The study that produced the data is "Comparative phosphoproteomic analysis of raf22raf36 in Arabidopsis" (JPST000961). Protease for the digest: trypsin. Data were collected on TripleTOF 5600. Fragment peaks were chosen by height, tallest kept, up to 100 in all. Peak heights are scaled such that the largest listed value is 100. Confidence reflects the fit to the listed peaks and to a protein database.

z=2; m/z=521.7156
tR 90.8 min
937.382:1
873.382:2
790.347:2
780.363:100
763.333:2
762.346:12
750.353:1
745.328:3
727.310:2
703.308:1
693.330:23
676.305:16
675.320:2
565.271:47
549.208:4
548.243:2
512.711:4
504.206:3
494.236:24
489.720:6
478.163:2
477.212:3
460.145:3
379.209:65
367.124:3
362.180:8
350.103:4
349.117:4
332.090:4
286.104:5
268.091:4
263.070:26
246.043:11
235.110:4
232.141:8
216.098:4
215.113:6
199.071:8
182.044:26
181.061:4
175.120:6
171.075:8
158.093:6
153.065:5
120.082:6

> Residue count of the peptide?
Peptide length = 9 residues.

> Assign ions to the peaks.
y1: 175.12
y2: 232.14
y3: 379.21
y4: 494.24
y5: 565.27
y6: 693.33
y7: 780.36
b2: 263.07
b3: 350.10
b4: 478.16
y1-17: 158.09
y2-17: 215.11
y3-17: 362.18
y4-17: 477.21
y5-17: 548.24
y6-18: 675.32
y6-17: 676.31
y7-18: 762.35
y7-17: 763.33
b2-64: 199.07
b3-64: 286.10
b3-18: 332.09
b4-18: 460.15
precursor-64^2: 489.72
precursor-18^2: 512.71
int. SQ: 216.10
immonium F: 120.08

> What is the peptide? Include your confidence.
DM(+15.99)SQADFGR
Chance of being right: 0.99

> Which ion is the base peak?
The m/z 780.363 peak is y7, meaning the last 7 residues (SQADFGR), charge 1+.